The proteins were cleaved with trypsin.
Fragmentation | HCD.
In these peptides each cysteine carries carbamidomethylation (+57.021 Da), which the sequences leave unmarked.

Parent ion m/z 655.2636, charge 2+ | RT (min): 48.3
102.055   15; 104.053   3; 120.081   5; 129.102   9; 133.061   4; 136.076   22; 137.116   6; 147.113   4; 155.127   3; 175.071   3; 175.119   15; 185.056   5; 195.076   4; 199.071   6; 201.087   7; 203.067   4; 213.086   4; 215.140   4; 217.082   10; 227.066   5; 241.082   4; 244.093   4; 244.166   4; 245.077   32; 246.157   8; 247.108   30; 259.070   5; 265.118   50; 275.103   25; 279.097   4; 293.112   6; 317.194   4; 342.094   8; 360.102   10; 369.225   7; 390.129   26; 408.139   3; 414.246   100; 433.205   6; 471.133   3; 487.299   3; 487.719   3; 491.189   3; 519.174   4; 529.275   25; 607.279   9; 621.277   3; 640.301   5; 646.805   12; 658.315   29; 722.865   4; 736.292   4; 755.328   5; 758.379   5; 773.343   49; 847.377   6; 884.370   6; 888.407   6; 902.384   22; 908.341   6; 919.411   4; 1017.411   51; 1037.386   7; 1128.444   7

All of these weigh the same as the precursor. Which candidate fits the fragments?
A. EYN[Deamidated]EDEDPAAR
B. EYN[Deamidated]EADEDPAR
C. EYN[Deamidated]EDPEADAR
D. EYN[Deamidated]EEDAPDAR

Best fit: A
Matches among the b and y ions: 11 for A, 7 for B, 8 for C and 8 for D.

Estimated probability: 99%
Annotated peaks: 175.119 y1; 246.157 y2; 317.194 y3; 414.246 y4; 529.275 y5; 658.315 y6; 773.343 y7; 902.384 y8; 1017.411 y9; 293.112 b2; 408.139 b3; 640.301 y6-H2O; 755.328 y7-H2O; 884.370 y8-H2O; 275.103 b2-H2O; 390.129 b3-H2O; 519.174 b4-H2O; 102.055 a1; 265.118 a2; 213.086 internal-DP; 217.082 internal-N[Deamidated]E-CO; 227.066 internal-N[Deamidated]E-H2O; 245.077 internal-N[Deamidated]E; 279.097 internal-YN[Deamidated]; 342.094 internal-N[Deamidated]ED-H2O; 360.102 internal-N[Deamidated]ED; 136.076 imm. Y